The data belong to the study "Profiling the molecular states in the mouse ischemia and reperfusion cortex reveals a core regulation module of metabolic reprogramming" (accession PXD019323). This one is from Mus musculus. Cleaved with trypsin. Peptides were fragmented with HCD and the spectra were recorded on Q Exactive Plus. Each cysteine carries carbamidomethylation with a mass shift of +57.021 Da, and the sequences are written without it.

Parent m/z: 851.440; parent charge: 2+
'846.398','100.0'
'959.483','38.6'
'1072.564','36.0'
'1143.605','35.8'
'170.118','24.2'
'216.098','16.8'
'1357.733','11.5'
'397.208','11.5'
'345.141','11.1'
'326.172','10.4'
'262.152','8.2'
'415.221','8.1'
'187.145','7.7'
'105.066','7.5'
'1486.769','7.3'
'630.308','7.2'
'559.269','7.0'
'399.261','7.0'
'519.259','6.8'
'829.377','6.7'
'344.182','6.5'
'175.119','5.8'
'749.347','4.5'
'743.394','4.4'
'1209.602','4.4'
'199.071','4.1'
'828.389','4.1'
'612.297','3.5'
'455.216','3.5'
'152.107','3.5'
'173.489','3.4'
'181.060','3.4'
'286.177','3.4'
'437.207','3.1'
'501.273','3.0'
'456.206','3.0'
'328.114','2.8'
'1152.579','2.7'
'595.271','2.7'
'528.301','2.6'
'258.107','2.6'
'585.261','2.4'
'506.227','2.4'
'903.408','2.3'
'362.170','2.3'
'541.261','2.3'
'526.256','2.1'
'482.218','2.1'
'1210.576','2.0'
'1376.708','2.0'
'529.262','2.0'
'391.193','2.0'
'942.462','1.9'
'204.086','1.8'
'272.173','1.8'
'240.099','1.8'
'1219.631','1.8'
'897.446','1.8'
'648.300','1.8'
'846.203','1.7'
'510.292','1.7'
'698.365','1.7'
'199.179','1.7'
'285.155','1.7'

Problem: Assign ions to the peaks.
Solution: 175.119 (y1) | 199.071 (b2-NH3) | 216.098 (b2) | 240.099 (internal QE-H2O) | 258.107 (internal QE) | 262.152 (y2) | 286.177 (internal K(hib)A) | 326.172 (internal EK(hib)-H2O) | 328.114 (b3-NH3) | 344.182 (internal EK(hib)) | 345.141 (b3) | 391.193 (y3) | 397.208 (internal EK(hib)A-H2O) | 399.261 (internal K(hib)AL) | 415.221 (internal EK(hib)A) | 456.206 (internal PTEQ) | 519.259 (y4) | 528.301 (internal EK(hib)AL) | 541.261 (b4-H2O) | 559.269 (b4) | 612.297 (b5-H2O) | 630.308 (b5) | 648.300 (y5) | 743.394 (b6) | 749.347 (y6) | 828.389 (y7-H2O) | 829.377 (y7-NH3) | 846.398 (y7) | 942.462 (y8-NH3) | 959.483 (y8) | 1072.564 (y9) | 1143.605 (y10) | 1357.733 (y11) | 1486.769 (y12)

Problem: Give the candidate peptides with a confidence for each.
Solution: SQEK(hib)ALLPTEQESR
ID confidence: highly likely

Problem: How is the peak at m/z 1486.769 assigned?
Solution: What appears at m/z 1486.769 is y12, namely the last 12 residues (EKALLPTEQESR), charge 1+.

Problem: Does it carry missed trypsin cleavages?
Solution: Missed sites: 0.

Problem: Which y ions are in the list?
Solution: y1, y2, y3, y4, y5, y6, y7, y8, y9, y10, y11 and y12.

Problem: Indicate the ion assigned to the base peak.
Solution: At m/z 846.398: y7, corresponding to the last 7 residues (PTEQESR), charge 1+.